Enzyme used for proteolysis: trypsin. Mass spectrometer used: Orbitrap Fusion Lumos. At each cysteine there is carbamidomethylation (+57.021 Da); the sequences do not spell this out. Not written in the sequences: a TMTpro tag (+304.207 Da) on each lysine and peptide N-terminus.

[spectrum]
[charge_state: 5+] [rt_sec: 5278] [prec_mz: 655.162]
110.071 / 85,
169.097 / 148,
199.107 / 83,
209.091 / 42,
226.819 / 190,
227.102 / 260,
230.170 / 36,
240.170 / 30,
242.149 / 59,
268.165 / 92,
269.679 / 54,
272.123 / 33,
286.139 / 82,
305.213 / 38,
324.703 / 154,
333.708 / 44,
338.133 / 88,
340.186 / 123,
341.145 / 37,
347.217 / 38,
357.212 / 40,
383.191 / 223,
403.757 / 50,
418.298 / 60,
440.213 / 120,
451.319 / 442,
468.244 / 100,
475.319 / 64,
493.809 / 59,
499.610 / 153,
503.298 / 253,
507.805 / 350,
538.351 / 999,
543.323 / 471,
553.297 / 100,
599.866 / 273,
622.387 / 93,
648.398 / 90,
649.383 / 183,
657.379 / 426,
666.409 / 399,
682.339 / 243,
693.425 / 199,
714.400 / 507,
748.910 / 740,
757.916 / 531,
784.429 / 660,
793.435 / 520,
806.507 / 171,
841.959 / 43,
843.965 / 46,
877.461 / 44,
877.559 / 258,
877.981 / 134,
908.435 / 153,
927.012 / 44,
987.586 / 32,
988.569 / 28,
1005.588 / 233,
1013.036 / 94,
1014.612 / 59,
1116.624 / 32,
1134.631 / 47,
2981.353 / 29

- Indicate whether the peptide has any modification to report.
  No, none.

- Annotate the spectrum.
  y1+ at 451.32, y2+ at 538.35, y2++ at 269.68, y3+ at 666.41, y3++ at 333.71, y6+ at 1005.59, y6++ at 503.30, y7+ at 1134.63, y13++ at 843.97, b1+ at 418.30, b2+ at 475.32, b3+ at 622.39, b4+ at 693.43, b5+ at 806.51, b7+ at 1014.61, b7++ at 507.81, b8++ at 543.32, b9++ at 599.87, b10++ at 657.38, b11++ at 714.40, b12++ at 757.92, b13++ at 793.44, b14++ at 841.96, b16++ at 927.01, b18++ at 1013.04, y3-H2O+ at 648.40, y3-NH3+ at 649.38, y3-H2O++ at 324.70, y6-H2O+ at 987.59, y6-NH3+ at 988.57, y7-H2O+ at 1116.62, b12-H2O++ at 748.91, b13-H2O++ at 784.43, internal AP at 169.10, internal EP-CO at 199.11, internal EP-H2O at 209.09, internal EP at 227.10, internal LQ at 242.15, internal PAV at 268.17, internal VDG at 272.12, internal AVD at 286.14, internal IEP at 340.19, internal PAVD at 383.19, internal PAVDG at 440.21, internal PELQ at 468.24, internal PAVDGI at 553.30, Imm-H at 110.07, whole tag at 305.21

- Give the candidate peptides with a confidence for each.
  LGFAIAHALDNSAPAVDGIEPELQSK
Assignment confidence: very high, 99%

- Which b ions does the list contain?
  b1, b2, b3, b4, b5, b7, b8, b9, b10, b11, b12, b13, b14, b16 and b18.

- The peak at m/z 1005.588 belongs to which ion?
  The peak at m/z 1005.588 belongs to y6+, i.e. the last 6 residues (PELQSK), charge 1+.

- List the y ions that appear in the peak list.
  y1, y2, y3, y6, y7 and y13.

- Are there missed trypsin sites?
  It has none.